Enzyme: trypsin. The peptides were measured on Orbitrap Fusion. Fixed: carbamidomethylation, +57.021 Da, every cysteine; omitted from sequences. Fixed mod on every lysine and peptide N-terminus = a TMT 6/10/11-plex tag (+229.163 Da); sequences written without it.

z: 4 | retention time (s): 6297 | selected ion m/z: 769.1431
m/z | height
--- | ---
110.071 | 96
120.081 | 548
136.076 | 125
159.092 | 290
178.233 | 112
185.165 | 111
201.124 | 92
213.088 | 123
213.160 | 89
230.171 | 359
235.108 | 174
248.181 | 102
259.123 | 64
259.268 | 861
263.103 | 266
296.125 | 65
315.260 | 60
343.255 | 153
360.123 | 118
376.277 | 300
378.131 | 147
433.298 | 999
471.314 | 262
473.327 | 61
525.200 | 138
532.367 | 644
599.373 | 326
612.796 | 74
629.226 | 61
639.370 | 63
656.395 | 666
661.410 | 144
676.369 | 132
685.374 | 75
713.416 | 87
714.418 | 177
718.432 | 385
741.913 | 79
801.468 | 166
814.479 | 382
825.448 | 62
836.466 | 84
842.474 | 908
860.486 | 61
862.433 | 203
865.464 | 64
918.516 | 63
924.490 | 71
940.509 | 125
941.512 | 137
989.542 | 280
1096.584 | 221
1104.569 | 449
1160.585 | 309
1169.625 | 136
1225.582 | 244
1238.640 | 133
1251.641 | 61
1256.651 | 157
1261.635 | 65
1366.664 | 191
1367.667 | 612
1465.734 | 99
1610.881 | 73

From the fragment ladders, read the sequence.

Precursor at m/z 769.1431 and 4+, hence neutral mass 3072.543 Da.

We read the y series from the C-terminus, starting from water plus a proton (19.018):
y1 376.277: +357.259 = K(+229.16)
y2 433.298: +57.021 = G
y3 532.367: +99.069 = V
y4 661.410: +129.043 = E
y5 718.432: +57.022 = G
y6 865.464: +147.032 = M(+15.99)
The last y ion falls 2208.09 short of MH+, which corresponds to residues left unassigned

The b series goes from the N-terminus, and its starting value is a proton (1.007):
b1 343.255: +342.248 = L/I with the terminal +229.16
b2 471.314: +128.059 = Q
b3 599.373: +128.059 = Q
b4 656.395: +57.022 = G
b5 842.474: +186.079 = W
b6 989.542: +147.068 = F
b7 1104.569: +115.027 = D
b8 1251.641: +147.072 = F
b9 1366.664: +115.023 = D
b10 1465.734: +99.070 = V

From b 1465.734, y 865.464 and the neutral mass: 743.36 = residues left unassigned

Partial sequence: LQQGWFDFDV[743.36 Da]M[Oxidation]GEVGK. Any L could be I.

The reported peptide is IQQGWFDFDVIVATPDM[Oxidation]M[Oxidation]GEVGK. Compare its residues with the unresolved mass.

- IVATPDM[Oxidation]: calculated 743.352, observed 743.36
Whole peptide: calculated 3072.534 Da, measured 3072.543.

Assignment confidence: near certain, 99%
Identified fragments:
mz,ion
120.081,Imm-F
159.092,Imm-W
185.165,internal-VI-CO
213.088,internal-PD
213.160,internal-VI
230.171,intact tag
235.108,internal-FD-CO
263.103,internal-FD
315.260,a1
343.255,b1
360.123,internal-PDM[Oxidation]
376.277,y1
378.131,internal-DFD
433.298,y2
471.314,b2
525.200,internal-FDFD
532.367,y3
599.373,b3
612.796,y9^2
639.370,b4-NH3
656.395,b4
661.410,y4
718.432,y5
801.468,y6-CH4SO
814.479,a5
825.448,b5-NH3
842.474,b5
865.464,y6
989.542,b6
1104.569,b7
1160.585,y9-CH4SO
1251.641,b8
1261.635,y10-CH4SO
1366.664,b9
1465.734,b10